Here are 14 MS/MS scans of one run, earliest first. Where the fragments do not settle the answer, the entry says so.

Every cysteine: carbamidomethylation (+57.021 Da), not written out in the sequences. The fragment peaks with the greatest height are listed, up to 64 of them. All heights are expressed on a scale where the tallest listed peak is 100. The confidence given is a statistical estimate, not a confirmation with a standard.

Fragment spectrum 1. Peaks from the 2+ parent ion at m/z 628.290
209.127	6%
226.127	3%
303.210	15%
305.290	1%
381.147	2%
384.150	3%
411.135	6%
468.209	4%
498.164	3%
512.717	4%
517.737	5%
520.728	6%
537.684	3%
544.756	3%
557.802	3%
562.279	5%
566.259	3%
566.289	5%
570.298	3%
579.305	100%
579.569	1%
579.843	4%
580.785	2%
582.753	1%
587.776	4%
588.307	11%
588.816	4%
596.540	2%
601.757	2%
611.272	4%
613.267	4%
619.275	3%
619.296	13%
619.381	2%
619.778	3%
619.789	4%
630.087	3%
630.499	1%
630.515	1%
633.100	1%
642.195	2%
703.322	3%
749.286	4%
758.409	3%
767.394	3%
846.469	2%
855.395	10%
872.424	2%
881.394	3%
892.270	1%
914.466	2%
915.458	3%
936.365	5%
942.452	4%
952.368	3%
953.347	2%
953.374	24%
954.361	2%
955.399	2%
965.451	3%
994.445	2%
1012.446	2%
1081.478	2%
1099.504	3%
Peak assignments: y2 +KR 303.210; y7 758.409; y9 +S(ph)S 1012.446; b3 +SRS(ph) 411.135; b4 +S 498.164; b7^2 +PAT 384.150; b9 +AD 953.374; b10 +K 1081.478; y9-98 914.466; y9-18 994.445; b2-18 226.127; b7-18 749.286; b9-98 855.395; prec-98^2 579.305; prec-18^2 619.296; prec-17^2 619.778
Top hit: SRS(ph)SPATADKR
Certainty: 55%
Other contenders: S(ph)RSSPATADKR (20%); SRSS(ph)PATADKR (20%)

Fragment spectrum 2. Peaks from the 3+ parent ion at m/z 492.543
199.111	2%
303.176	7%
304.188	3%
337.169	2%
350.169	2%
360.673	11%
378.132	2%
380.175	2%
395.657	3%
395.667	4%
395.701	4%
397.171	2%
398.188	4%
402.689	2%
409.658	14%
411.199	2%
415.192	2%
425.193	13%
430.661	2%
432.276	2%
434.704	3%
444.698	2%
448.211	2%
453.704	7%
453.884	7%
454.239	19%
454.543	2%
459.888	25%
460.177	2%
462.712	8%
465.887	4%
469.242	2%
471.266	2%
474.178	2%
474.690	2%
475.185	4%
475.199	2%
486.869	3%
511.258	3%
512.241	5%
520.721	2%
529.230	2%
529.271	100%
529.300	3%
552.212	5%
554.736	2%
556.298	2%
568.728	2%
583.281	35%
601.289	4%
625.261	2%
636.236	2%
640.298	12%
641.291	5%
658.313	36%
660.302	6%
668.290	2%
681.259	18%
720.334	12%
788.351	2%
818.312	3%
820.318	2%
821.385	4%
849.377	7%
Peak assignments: y2 +QR 303.176; y4 +PE 529.271; y5 +E 658.313; y6^2 +H 398.188; y7^2 +E 462.712; b4 552.212; b5 +E 681.259; b6 +H 818.312; b6^2 409.658; b7^2 +E 474.178; y3-17 415.192; y4-18 511.258; y4-17 512.241; y5-18 640.298; y5-17 641.291; y7-18^2 453.704; y9-98^2 554.736; b4-98 454.239; b5-98 583.281; b6-98 720.334; b6-98^2 360.673; b7-98 849.377; b7-98^2 425.193; prec-98^3 459.888; prec-17^3 486.869
Top hit: RLS(ph)DEHEPEQR
Certainty: 99%
Other contenders: none

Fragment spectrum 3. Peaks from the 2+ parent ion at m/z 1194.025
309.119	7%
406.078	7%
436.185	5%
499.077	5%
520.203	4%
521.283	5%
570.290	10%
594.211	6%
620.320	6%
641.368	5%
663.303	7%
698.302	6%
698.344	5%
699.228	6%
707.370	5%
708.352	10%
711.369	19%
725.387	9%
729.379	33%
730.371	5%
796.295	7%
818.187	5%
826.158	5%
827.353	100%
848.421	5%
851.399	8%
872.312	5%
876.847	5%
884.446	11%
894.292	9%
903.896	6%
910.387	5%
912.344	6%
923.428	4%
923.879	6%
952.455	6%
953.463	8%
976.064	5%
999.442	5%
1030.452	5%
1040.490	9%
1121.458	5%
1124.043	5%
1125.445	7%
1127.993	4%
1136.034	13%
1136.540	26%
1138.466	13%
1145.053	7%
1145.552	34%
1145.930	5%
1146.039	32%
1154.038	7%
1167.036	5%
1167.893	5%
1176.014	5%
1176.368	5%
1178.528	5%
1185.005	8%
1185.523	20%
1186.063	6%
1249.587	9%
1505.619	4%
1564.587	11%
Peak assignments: y6 620.320; y7 +S 707.370; y9 +SG 851.399; y10 +T 952.455; y13 +PEA 1249.587; b5 570.290; b6 +Q 698.344; b8 +SV 884.446; b10 +SS(ph) 1138.466; y20-18^2 999.442; y22-18^2 1127.993; b9-18 953.463; b10-98 1040.490; b10-17 1121.458; prec-98^2 1145.053; prec-18^2 1185.005; prec-17^2 1185.523
Top hit: NEKPTQSVSS(ph)PEATSGSTGSVEK
Certainty: 65%
Other contenders: NEKPTQSVS(ph)SPEATSGSTGSVEK (20%); something unlisted (15%)

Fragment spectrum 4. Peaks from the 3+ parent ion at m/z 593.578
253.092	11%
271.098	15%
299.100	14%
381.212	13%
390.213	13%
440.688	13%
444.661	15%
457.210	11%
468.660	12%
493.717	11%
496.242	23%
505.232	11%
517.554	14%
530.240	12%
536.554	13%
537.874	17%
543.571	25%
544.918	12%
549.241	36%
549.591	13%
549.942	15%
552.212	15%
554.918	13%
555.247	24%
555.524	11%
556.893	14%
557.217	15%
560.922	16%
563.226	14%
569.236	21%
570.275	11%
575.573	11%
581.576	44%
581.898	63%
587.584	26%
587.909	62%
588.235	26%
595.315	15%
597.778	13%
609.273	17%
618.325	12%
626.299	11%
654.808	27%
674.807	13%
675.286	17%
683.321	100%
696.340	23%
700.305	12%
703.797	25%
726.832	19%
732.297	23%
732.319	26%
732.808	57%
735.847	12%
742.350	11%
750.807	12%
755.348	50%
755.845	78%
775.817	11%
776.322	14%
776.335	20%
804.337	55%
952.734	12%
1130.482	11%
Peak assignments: y3 +FSK 381.212; y4 +D 496.242; y5 +V 595.315; y6 +T(ph) 776.322; y11^2 675.286; y12^2 +G 703.797; y13^2 +G 732.319; y14^2 +S 775.817; y14^3 517.554; y15^2 +G 804.337; y11-98^2 626.299; y12-98^2 654.808; y13-98^2 683.321; y14-98^2 726.832; y15-98^2 755.348; b4-17 299.100; prec-98^3 560.922; prec-18^3 587.584; prec-17^3 587.909; y15-98^2+i 755.845
Top hit: GNGSGGSRENST(ph)VDFSK
Certainty: 50%
Other contenders: GNGSGGSRENS(ph)TVDFSK (45%)

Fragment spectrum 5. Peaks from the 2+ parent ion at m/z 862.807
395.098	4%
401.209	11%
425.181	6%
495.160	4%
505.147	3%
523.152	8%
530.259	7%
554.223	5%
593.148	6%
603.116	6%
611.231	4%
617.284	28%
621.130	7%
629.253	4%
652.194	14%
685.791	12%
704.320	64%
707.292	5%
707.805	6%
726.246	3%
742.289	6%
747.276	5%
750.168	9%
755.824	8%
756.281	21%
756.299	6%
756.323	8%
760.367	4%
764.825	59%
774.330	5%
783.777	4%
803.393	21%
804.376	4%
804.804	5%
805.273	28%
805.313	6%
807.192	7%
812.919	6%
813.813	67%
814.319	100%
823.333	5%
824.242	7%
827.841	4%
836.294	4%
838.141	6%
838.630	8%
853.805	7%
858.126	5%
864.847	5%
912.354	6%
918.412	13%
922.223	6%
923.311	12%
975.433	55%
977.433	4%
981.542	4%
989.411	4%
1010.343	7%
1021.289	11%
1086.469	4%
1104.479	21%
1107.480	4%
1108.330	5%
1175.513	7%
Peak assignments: y3 +REP 401.209; y4 +E 530.259; y5 +S 617.284; y6 +S 704.320; y7 +V 803.393; y8 +D 918.412; y9 +G 975.433; y10 +E 1104.479; y11 +A 1175.513; y14^2 +S(ph)S(ph)G 783.777; b6 621.130; b7 +E 750.168; b8 +G 807.192; b9 +D 922.223; b10 +V 1021.289; b11 +S 1108.330; b15^2 805.273; y10-18 1086.469; b4-98 395.098; b6-98 523.152; b6-18 603.116; b7-98 652.194; b9-98 824.242; b10-98 923.311; b11-98 1010.343; b15-98^2 756.281; prec-98^2 813.813; prec-18^2 853.805; prec-98^2+i 814.319
Top hit: SAS(ph)S(ph)GAEGDVSSEREP
Certainty: 40%
Other contenders: S(ph)ASS(ph)GAEGDVSSEREP (30%); S(ph)AS(ph)SGAEGDVSSEREP (25%)

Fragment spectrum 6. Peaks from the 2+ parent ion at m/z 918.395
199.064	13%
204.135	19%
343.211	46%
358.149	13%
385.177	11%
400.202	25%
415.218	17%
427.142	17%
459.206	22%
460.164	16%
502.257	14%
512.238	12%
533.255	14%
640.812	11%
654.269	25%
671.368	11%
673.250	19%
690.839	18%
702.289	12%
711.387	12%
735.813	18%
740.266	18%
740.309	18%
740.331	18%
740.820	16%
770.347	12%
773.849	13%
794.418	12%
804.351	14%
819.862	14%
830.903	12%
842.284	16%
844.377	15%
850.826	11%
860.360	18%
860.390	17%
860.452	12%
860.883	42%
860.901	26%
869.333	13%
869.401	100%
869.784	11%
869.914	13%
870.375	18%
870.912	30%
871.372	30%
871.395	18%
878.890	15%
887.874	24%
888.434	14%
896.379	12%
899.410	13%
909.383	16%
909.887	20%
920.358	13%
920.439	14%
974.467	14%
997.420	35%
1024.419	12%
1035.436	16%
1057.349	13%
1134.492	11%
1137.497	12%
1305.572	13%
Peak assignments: y3 +APR 343.211; y10 1134.492; b4 459.206; b7 +AGD 702.289; b9 +TG 860.360; b10 +H 997.420; b5-18 512.238; prec-98^2 869.401; prec-18^2 909.383; prec-17^2 909.887
Top hit: LEDTAGDTGHSS(ph)LEAPR
Certainty: 50%
Other contenders: LEDTAGDTGHS(ph)SLEAPR (30%); LEDTAGDT(ph)GHSSLEAPR (5%)

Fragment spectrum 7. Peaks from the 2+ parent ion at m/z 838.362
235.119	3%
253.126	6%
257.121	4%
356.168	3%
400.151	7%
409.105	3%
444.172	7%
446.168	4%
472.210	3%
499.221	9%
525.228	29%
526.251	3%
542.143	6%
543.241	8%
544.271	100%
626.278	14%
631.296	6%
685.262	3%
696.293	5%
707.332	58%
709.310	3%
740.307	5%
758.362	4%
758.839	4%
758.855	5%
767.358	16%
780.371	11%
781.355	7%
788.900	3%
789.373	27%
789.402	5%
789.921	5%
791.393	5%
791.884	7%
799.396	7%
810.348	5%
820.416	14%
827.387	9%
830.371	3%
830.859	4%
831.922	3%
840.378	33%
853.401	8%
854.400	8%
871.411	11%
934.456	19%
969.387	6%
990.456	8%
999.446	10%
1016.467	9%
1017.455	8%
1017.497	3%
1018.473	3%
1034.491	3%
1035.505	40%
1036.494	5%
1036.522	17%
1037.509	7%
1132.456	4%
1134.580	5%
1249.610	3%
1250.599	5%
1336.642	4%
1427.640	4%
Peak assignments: y6 544.271; y7 +Y 707.332; y8 +I 820.416; y9 +N 934.456; y10 +T 1035.505; y11 +V 1134.580; y12 +D 1249.610; y13 +S 1336.642; b5 542.143; b9 969.387; b10 +Y 1132.456; y10-18 1017.497; y10-17 1018.473; b4-18 409.105; b5-98 444.172; b6-98 543.241; b9-98 871.411; b10-98 1034.491; prec-98^2 789.373
Top hit: TS(ph)ASDVTNIYPGDAGK
Certainty: 65%
Other contenders: T(ph)SASDVTNIYPGDAGK (25%); TSAS(ph)DVTNIYPGDAGK (10%)

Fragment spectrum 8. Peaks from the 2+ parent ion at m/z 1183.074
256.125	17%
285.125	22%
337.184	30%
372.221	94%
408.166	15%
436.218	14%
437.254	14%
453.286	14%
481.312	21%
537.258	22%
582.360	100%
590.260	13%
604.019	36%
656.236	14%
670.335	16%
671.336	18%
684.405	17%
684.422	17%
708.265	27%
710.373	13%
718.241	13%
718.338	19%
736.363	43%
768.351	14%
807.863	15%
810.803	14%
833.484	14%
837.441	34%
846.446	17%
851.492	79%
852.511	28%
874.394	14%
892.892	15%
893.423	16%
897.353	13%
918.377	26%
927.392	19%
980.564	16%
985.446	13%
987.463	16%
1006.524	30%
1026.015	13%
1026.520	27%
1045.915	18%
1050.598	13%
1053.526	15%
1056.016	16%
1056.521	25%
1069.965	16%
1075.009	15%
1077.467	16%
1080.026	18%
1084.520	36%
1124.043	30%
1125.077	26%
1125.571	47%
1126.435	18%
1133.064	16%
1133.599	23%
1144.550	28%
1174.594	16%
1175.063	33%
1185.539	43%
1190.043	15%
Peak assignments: y3 +PQK 372.221; y5 +PL 582.360; y8 +PAT 851.492; y10 +AQ 1050.598; b3 +TPG 256.125; b6 +PPS 537.258; b8 +AQ 736.363; y8-18 833.484; y20-98^2 1006.524; y21-18^2 1075.009; y22-17^2 1124.043; b8-18 718.338; int(PGPPS) 436.218
Top hit: TPGPPSAQSS(ph)PIDAQPATPLPQK
Certainty: 75%
Other contenders: TPGPPSAQS(ph)SPIDAQPATPLPQK (15%)

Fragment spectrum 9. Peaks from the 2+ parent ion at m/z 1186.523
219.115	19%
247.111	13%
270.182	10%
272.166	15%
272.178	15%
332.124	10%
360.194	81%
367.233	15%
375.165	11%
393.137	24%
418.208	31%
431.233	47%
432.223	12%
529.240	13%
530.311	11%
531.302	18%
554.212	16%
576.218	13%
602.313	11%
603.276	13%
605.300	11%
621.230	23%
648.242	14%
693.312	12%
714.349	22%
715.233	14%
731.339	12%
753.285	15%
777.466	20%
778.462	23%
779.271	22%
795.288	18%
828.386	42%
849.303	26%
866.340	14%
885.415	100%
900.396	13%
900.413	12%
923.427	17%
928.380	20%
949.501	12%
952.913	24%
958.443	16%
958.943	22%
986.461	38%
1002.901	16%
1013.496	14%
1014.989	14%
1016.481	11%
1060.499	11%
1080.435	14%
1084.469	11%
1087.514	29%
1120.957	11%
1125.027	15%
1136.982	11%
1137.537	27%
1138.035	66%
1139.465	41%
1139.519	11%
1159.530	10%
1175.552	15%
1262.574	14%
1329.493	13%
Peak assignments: y4 418.208; y6 +GQ 603.276; y7 +Q 731.339; y8 +P 828.386; y9 +G 885.415; y10 +T 986.461; y11 +T 1087.514; b2 +M(ox)V 247.111; b3 +L 360.194; b4 +A 431.233; b5 +V 530.311; y5-17 529.240; b4-64 367.233; b7-18 714.349; b9-18 900.413; b10-18 1013.496; a2 219.115; prec-98^2 1137.537; prec-98^2+i 1138.035
Top hit: M(ox)VLAVSDGELSS(ph)TTGPQGQGEGR
Certainty: 35%
Other contenders: M(ox)VLAVSDGELS(ph)STTGPQGQGEGR (30%); M(ox)VLAVS(ph)DGELSSTTGPQGQGEGR (30%)

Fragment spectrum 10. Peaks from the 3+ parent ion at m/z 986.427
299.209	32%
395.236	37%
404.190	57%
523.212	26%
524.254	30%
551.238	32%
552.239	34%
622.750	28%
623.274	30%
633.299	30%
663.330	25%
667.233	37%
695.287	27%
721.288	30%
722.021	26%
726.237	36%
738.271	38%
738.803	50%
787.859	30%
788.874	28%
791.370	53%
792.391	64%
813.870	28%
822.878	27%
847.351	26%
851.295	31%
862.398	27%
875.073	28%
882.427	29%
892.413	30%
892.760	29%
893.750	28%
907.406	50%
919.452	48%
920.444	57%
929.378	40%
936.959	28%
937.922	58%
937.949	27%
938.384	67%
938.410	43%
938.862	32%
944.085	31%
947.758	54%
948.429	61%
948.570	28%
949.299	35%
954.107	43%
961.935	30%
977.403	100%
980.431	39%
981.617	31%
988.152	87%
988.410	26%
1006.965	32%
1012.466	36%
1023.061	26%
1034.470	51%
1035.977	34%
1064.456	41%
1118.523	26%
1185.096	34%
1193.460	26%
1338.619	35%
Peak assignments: y5 663.330; y6 +Q 791.370; y7 +Q 919.452; y8^2 +Q 524.254; y9 +A 1118.523; b11^2 695.287; b12^2 +S 738.803; b8-98 938.410; b10-17^2 622.750; b14-17^2 847.351; prec-18^3 980.431
Top hit: S(ph)DPEELREPQQSFSEAQQQLCNTR
Certainty: 90%
Other contenders: none

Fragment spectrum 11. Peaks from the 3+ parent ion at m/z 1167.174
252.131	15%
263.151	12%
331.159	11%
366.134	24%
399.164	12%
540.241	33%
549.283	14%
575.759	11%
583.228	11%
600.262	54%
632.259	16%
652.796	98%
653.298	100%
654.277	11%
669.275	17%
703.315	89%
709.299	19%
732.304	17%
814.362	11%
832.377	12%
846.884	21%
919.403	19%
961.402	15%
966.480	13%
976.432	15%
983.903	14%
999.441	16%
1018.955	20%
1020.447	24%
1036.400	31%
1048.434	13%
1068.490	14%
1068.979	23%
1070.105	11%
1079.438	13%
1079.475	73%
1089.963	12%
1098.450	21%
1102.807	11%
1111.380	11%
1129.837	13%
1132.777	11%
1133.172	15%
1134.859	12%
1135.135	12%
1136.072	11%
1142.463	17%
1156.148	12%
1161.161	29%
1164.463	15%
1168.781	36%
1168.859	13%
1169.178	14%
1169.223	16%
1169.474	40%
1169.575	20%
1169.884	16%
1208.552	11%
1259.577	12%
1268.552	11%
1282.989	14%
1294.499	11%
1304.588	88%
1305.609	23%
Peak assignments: y4 549.283; y5 +C 709.299; y8 +PLC 1079.475; y8^2 540.241; y9^2 +A 575.759; y11 +PG 1304.588; y11^2 652.796; y12^2 +T 703.315; y21^2 1018.955; y22^2 +V 1068.490; b6 600.262; b10 1036.400; b12 +GA 1164.463; y27-17^2 1259.577; b6-17 583.228; b7-98 669.275; prec-18^3 1161.161; int(TGAT) 331.159; y11^2+i 653.298
Top hit: NGEAEVS(ph)PTAGAEAVSGGGSGTGATPGAPLCCTLCR
Certainty: 85%
Other contenders: something unlisted (15%)

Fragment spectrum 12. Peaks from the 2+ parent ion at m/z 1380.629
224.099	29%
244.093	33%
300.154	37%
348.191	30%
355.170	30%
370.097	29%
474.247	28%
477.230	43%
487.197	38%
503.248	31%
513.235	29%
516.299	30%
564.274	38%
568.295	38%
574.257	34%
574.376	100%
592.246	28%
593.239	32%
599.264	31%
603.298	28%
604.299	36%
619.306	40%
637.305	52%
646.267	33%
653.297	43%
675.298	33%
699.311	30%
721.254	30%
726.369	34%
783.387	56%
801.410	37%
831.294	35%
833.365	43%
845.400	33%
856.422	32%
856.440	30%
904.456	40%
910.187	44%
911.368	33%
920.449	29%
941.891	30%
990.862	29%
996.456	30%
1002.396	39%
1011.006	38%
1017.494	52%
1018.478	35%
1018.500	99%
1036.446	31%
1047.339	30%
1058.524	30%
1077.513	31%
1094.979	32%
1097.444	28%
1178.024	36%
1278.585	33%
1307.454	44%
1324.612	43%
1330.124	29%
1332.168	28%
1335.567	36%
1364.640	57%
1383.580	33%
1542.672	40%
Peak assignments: y10 920.449; y11 +P 1017.494; b3 +GEL 300.154; b8 801.410; y5-17 503.248; y6-18 603.298; y6-17 604.299; y9-18 845.400; y25-18^2 1278.585; b8-18 783.387
Top hit: GELETLGTTYPAETLS(ph)PGGNATQSGTK
Certainty: 30%
Other contenders: GELETLGTTYPAET(ph)LSPGGNATQSGTK (10%); GELETLGTT(ph)YPAETLSPGGNATQSGTK (5%); something unlisted (55%)

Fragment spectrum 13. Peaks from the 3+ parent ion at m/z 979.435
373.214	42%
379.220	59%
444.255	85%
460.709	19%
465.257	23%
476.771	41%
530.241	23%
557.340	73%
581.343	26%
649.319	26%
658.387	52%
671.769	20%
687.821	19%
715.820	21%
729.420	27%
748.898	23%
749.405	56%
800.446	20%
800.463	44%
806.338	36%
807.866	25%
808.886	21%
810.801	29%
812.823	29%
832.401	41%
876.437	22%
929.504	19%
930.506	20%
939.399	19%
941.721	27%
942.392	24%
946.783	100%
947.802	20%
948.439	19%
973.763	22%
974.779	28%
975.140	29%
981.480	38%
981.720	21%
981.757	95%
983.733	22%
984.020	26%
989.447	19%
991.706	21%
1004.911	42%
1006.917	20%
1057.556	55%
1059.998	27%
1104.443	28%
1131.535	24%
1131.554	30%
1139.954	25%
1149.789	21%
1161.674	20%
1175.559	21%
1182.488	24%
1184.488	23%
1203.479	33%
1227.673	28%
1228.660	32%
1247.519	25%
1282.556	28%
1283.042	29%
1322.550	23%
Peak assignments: y3 +PTR 373.214; y4 +A 444.255; y5 +L 557.340; y6 +T 658.387; y7 +A 729.420; y8 +A 800.463; y9 +E 929.504; y9^2 465.257; y10 +Q 1057.556; y12 +GL 1227.673; y15^2 +PTA 748.898; y16^2 +S(ph) 832.401; b20^2 1104.443; b21^2 +A 1139.954; b24^2 +TLA 1282.556; y18-98^2 876.437; b10-18 1184.488; b12-98^2 671.769; b14-18^2 810.801; b15-98^2 806.338; b25-17^2 1322.550; prec-98^3 946.783; prec-17^3 973.763; y9+i 930.506
Top hit: ELDDDERDVDAS(ph)PTAGLQEAATLAPTR
Certainty: 90%
Other contenders: none

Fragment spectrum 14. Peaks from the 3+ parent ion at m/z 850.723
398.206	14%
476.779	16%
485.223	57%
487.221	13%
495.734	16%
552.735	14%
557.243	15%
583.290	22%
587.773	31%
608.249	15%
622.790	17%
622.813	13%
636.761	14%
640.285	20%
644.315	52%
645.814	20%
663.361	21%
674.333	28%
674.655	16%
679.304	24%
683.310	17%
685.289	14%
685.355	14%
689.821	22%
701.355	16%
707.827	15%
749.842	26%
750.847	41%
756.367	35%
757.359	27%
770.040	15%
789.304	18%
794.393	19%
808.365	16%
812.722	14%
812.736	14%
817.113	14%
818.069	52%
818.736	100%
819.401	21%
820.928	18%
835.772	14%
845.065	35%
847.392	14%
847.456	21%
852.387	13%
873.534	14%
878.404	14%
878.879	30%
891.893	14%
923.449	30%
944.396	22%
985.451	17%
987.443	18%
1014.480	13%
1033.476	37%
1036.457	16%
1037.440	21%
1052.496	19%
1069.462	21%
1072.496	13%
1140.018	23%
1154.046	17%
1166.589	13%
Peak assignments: y7 663.361; y8 +M 794.393; y9 +E 923.449; y10 +E 1052.496; y11^2 +L 583.290; y20^2 1033.476; b4 485.223; b11^2 608.249; b12^2 +G 636.761; b14^2 +LL 749.842; b16^2 +EE 878.879; b17^2 +M 944.396; b19^2 +LA 1036.457; b12-98^2 587.773; b13-98^2 644.315; prec-98^3 818.069; prec-17^3 845.065
Top hit: CPARPPPSGS(ph)QGLLEEMLAASSSK
Certainty: 50%
Other contenders: CPARPPPS(ph)GSQGLLEEMLAASSSK (40%)

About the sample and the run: Taxon: Homo sapiens. The digesting enzyme was trypsin. Mass spectrometer: autoflex.